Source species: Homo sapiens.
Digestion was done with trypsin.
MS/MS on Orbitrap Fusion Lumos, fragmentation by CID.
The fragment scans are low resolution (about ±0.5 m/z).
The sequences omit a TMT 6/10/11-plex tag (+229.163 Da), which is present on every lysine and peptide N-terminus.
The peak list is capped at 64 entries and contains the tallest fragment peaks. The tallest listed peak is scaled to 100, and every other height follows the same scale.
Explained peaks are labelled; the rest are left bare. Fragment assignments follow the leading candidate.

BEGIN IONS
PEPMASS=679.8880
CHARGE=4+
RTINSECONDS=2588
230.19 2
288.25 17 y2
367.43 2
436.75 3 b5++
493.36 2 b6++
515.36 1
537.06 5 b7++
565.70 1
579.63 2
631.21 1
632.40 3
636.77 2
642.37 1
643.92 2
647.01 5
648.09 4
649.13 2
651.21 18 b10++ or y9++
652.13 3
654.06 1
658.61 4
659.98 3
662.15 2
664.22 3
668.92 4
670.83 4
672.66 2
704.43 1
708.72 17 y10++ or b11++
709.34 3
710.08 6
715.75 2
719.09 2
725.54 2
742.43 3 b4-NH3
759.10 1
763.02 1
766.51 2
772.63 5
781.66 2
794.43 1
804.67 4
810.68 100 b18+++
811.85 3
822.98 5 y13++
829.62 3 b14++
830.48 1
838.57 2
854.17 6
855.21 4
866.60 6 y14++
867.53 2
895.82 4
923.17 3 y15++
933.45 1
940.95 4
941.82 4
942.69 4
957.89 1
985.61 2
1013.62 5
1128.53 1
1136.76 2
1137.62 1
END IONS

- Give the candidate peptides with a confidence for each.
  REPFLLSGGDDGALKIWDLR
Confidence: very high, 99%

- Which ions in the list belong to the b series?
  b5, b6, b7, b14 and b18.